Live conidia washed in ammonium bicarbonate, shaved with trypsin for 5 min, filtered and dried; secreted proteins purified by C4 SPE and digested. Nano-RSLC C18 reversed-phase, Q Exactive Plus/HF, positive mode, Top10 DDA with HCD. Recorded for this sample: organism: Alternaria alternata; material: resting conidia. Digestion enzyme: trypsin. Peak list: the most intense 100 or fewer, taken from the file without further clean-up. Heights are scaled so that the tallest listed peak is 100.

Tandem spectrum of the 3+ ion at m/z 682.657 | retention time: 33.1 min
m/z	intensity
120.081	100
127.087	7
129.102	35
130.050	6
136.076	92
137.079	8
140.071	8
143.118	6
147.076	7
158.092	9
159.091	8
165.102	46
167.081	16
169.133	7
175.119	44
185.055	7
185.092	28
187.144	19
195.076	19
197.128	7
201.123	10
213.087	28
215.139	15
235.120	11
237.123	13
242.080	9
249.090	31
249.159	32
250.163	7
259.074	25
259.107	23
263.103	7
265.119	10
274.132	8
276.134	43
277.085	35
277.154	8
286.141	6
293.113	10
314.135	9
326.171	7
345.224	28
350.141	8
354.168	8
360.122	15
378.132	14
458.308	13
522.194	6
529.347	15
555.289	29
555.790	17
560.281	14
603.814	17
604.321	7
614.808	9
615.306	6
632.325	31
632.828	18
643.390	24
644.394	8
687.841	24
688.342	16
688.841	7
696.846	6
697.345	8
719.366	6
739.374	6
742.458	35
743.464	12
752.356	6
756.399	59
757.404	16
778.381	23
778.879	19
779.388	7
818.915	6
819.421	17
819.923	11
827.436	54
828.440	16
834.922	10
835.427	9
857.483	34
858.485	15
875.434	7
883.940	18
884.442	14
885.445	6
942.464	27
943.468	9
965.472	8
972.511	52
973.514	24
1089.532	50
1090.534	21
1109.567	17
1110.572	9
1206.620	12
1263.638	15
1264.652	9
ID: M(ox)ETLYEGPHDDVNAIGIR [0.99]
Modified residues: oxidation on M1
Calculated monoisotopic mass: 2044.9524 Da
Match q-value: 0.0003
Source protein: Elongation factor 2 (AA0117_g10212, A0A177DKK1)
Residues the ladder does not order: M1-E2, G16-I17
Fragment annotation: 136.076 (immonium Y); 972.511 (y9+); 175.119 (y1+); 742.458 (y7+); 277.085 (b2+); 857.483 (y8+); 249.159 (internal-LY-CO); 632.325 (y12++); 249.090 (a2+); 555.289 (y10++); 345.224 (y3+); 213.087 (b2-CH4SO+); 259.074 (b2-H2O+); 643.390 (y6+); 687.841 (y13-H2O++); 973.514 (y9+ M+1); 778.381 (y14++); 187.144 (internal-TL-CO); 778.879 (y14++ M+1); 632.828 (y12++ M+1); 1109.567 (y10+); 555.790 (y10++ M+1); 603.814 (y11++); 688.342 (y13-H2O++ M+1); 1263.638 (y12+); 529.347 (y5+); 858.485 (y8+ M+1); 360.122 (b3-H2O+); 215.139 (internal-TL); 378.132 (b3+); 458.308 (y4+); 1206.620 (y11+); 743.464 (y7+ M+1); 235.120 (internal-PH); 834.922 (y15++); 265.119 (internal-YE-CO); 293.113 (internal-YE); 314.135 (b3-CH4SO+); 835.427 (y15++ M+1); 1264.652 (y12+ M+1); 1110.572 (y10+ M+1); 158.092 (y1-NH3+); 644.394 (y6+ M+1); 137.079 (immonium Y M+1); 350.141 (a3+); 277.154 (internal-LY); 697.345 (y13++ M+1); 604.321 (y11++ M+1); 197.128 (internal-TL-H2O); 688.841 (y13-H2O++ M+2); 250.163 (internal-LY-CO M+1); 779.388 (y14++ M+2); 696.846 (y13++)